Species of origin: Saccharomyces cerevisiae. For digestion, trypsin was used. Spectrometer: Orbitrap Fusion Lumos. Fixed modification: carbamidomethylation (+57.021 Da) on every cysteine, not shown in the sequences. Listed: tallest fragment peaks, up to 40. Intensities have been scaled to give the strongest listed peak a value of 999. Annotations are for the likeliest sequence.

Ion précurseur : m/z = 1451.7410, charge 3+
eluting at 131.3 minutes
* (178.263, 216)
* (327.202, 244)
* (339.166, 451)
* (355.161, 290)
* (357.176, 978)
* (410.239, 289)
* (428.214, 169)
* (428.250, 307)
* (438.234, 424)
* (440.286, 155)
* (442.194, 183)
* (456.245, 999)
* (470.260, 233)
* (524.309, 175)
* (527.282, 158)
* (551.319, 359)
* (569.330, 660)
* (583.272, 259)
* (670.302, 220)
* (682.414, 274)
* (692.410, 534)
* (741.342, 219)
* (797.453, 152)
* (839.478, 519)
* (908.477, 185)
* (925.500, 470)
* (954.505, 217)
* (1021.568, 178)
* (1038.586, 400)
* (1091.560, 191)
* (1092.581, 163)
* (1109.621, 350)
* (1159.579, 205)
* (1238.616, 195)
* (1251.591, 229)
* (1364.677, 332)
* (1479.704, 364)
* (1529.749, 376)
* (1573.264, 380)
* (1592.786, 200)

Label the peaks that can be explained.
y6 = 692.41, y7 = 839.48, y8 = 954.51, y9 = 1091.56, y10 = 1251.59, y11 = 1364.68, y12 = 1479.70, y13 = 1592.79, y20^2 = 1159.58, y22^2 = 1238.62, y27^2 = 1529.75, y28^2 = 1573.26, b3 = 357.18, b4 = 456.25, b5 = 569.33, b6 = 682.41, b8 = 925.50, b9 = 1038.59, b10 = 1109.62, y3-H2O = 327.20, y4-H2O = 440.29, b3-H2O = 339.17, b4-H2O = 438.23, b5-H2O = 551.32, b8-NH3 = 908.48, a4 = 428.25, int(PEQ) = 355.16, int(DQLA) = 428.21, int(SPEQ) = 442.19, int(IIDQ) = 470.26, int(PEQID) = 583.27

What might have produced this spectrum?
ELNVIIDQLAVSPEQIDASPDSLEALIDLCHDFPHLTPK (99%)